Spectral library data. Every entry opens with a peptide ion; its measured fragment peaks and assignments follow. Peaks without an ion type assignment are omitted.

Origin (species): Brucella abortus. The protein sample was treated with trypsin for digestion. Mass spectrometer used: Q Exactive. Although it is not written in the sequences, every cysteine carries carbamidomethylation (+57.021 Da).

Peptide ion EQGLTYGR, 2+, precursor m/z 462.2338
{158.093, 4} [y1-NH3]|{175.120, 13} [y1]|{232.141, 22} [y2]|{240.098, 30} [b2-H2O]|{241.082, 5} [b2-NH3]|{254.150, 4} [int GLT-H2O]
{272.160, 6} [int GLT]|{297.120, 32} [b3-H2O]|{378.177, 7} [y3-NH3]|{388.706, 6} [y7-H2O++]|{395.204, 38} [y3]|{479.230, 5} [y4-NH3]
{496.252, 87} [y4]|{609.337, 13} [y5]|{648.345, 5} [y6-H2O]|{649.336, 2} [y6-NH3]|{666.358, 100} [y6]|{777.388, 9} [y7-NH3]
Assignment confidence: very strong, 99%

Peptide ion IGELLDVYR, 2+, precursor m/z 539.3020
{143.118, 4} [a2]|{171.113, 39} [b2]|{175.119, 22} [y1]|{321.155, 10} [y2-NH3]|{338.182, 10} [y2]|{413.238, 6} [b4]
{437.252, 35} [y3]|{552.279, 49} [y4]|{665.365, 57} [y5]|{778.446, 51} [y6]|{907.493, 25} [y7]|{964.513, 100} [y8]
Assignment confidence: very strong, 99%

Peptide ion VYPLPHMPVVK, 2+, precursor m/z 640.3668
{129.103, 5} [y1-H2O]|{130.087, 6} [y1-NH3]|{136.076, 57} [imm(Y)]|{147.113, 13} [y1]|{246.182, 10} [y2]|{263.138, 22} [b2]
{355.704, 14} [y6++]|{366.160, 11} [int PHM]|{404.231, 69} [y7++]|{442.303, 46} [y4]|{509.301, 10} [y9++]|{562.281, 5} [int PHMPV]
{573.345, 21} [y5]|{661.350, 16} [int PHMPVV]|{710.400, 9} [y6]|{807.456, 100} [y7]|{1017.593, 45} [y9]
Assignment confidence: very strong, 99%

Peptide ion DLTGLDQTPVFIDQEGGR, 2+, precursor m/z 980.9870
{175.119, 2} [y1]|{201.124, 8} [a2]|{229.118, 9} [b2]|{289.162, 8} [y3]|{312.156, 3} [b3-H2O]|{330.167, 6} [b3]
{369.176, 14} [b4-H2O]|{387.187, 22} [b4]|{472.277, 3} [a5]|{482.262, 2} [b5-H2O]|{500.270, 6} [b5]|{546.264, 16} [y5]
{597.292, 2} [b6-H2O]|{615.297, 2} [b6]|{661.290, 15} [y6]|{743.360, 2} [b7]|{774.372, 12} [y7]|{826.397, 6} [b8-H2O]
{844.399, 6} [b8]|{921.446, 20} [y8]|{1020.507, 2} [y9]|{1100.520, 2} [y10-NH3]|{1117.566, 100} [y10]|{1218.618, 22} [y11]
{1329.638, 8} [y12-NH3]|{1346.662, 9} [y12]|{1444.668, 2} [y13-NH3]|{1461.693, 27} [y13]|{1631.799, 3} [y15]|{1632.804, 3} [y15 isotope]
Assignment confidence: very strong, 99%

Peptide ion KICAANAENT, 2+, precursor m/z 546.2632
{120.066, 31} [y1]|{216.099, 100} [y2-H2O]|{234.109, 40} [y2]|{303.114, 33} [int CAA]|{402.217, 16} [b3]|{417.155, 24} [int CAAN]
{473.253, 25} [b4]|{544.294, 28} [b5]|{641.304, 22} [b6-NH3]|{658.333, 53} [b6]|{701.375, 16} [a7]|{712.346, 25} [b7-NH3]
{729.372, 69} [b7]|{830.416, 15} [a8]|{858.414, 50} [b8]
Assignment confidence: very strong, 99%